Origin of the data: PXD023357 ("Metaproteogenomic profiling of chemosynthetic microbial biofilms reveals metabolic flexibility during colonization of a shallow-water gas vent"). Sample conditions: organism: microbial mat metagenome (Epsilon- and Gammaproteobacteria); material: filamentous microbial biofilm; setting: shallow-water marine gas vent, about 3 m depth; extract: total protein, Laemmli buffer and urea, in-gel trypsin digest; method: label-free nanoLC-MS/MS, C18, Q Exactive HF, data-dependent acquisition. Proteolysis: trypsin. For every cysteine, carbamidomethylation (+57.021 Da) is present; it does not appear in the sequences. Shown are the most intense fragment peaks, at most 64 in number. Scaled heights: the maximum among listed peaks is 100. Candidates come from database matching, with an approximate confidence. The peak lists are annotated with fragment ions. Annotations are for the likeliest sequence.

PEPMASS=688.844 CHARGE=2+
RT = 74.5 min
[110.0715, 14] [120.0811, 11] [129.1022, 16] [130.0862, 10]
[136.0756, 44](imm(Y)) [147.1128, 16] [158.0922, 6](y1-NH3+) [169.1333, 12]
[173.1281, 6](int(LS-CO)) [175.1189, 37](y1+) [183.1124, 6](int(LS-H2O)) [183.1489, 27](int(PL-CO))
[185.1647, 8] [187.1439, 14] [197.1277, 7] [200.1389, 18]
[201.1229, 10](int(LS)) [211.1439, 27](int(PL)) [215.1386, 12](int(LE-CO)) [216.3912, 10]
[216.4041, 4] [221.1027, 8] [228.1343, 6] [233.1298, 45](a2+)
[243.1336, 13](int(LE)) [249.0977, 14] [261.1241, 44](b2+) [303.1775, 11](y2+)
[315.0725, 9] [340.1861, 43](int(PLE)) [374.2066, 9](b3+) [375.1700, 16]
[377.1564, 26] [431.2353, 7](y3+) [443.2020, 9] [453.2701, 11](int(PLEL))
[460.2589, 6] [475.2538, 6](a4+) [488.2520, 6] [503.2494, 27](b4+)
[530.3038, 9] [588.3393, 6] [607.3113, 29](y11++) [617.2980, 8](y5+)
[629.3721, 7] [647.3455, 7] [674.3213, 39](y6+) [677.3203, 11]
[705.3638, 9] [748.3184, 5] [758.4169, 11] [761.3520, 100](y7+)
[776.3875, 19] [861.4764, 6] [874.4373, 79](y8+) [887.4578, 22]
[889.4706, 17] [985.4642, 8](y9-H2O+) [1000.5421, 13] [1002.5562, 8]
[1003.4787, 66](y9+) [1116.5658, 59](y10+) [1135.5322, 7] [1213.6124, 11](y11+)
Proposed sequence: YPLELSGGEQQR [confident, 99%]
Molecular formula: C59H93N17O21
Cleavages seen: 10 of 11
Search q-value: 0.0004
Precursor neutral mass: 1375.673 Da
Residues whose order the peaks leave open: G8-E9